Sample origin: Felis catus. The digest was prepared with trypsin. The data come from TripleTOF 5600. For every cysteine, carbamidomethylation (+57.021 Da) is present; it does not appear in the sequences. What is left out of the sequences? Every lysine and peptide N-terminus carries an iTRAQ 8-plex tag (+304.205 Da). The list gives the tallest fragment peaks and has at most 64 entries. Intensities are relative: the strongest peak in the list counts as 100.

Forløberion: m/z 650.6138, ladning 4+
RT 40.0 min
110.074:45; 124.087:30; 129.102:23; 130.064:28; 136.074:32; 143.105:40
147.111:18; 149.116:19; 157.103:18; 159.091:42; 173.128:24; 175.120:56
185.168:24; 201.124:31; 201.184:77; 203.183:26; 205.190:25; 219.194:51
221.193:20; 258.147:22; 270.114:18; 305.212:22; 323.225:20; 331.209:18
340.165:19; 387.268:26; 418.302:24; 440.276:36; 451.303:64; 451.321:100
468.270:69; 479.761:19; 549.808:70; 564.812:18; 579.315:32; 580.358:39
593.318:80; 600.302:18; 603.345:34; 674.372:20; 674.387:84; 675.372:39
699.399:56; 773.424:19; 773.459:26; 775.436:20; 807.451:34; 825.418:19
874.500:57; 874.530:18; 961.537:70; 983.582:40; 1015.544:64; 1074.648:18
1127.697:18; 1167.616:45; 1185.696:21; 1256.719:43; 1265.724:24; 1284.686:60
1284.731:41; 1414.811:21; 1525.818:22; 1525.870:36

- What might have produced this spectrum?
  - KMDDSVLQLSTVASELVR, firm, 99%

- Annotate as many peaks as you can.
  175.120 y1, 258.147 internal-VAS, 305.212 tag ion, 387.268 y3, 549.808 b4 2+, 593.318 b5 2+, 603.345 y5, 674.387 y6, 699.399 b7 2+, 773.459 y7, 874.500 y8, 961.537 y9, 983.582 b3, 1167.616 b5-H2O, 1256.719 a6, 1284.686 b6, 1414.811 y13, 1525.870 b8

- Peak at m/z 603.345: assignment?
  The ion y5 gives the peak at m/z 603.345; it corresponds to the last 5 residues (SELVR), charge 1+.

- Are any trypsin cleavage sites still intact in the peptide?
  It contains 1, located after K1.